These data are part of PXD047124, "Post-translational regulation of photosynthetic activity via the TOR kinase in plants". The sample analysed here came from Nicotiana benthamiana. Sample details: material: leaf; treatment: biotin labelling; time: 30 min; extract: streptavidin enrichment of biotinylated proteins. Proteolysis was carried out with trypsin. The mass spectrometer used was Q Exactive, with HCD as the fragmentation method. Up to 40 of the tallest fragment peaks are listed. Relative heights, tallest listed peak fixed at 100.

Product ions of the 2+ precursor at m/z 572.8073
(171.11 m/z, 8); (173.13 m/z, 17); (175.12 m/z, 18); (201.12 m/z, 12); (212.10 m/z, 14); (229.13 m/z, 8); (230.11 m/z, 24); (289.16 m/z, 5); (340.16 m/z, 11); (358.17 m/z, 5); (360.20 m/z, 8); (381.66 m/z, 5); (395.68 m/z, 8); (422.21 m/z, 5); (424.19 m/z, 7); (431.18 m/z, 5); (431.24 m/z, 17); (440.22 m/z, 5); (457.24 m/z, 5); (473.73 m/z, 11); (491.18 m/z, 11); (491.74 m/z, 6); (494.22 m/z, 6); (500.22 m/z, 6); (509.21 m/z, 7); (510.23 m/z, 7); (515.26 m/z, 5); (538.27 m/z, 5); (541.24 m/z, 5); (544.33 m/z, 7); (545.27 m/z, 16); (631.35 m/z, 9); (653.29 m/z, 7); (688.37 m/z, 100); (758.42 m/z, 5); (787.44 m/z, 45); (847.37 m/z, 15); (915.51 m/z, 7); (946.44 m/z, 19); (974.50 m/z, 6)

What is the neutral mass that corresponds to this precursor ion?
It comes to 1143.600 Da, via (m/z − 1.00728) × 2.

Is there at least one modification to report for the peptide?
Modifications to report: none.

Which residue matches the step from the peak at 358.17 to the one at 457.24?
Observed difference: 99.07. Matching residue: valine (V). Residue mass: 99.07.

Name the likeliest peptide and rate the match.
  GATQVGSIAAGGR (high)

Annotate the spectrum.
173.13 [int SI-CO], 175.12 [y1], 201.12 [int SI], 212.10 [b3-H2O], 230.11 [b3], 289.16 [y3], 340.16 [b4-H2O], 358.17 [b4], 360.20 [y4], 431.24 [y5], 440.22 [b5-NH3], 457.24 [b5], 544.33 [y6], 631.35 [y7], 688.37 [y8], 787.44 [y9], 915.51 [y10]

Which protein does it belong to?
Histidine--tRNA ligase, cytoplasmic (LOC104232028, A0A1U7X183, Nicotiana sylvestris), residues 709 to 721; it is shared, with other genes numbering 3.

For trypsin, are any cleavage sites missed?
Zero.

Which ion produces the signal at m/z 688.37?
The signal at m/z 688.37 corresponds to y8, namely the last 8 residues (GSIAAGGR), charge 1+.

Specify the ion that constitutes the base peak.
For m/z 688.37, the assignment is y8: the last 8 residues (GSIAAGGR), charge 1+.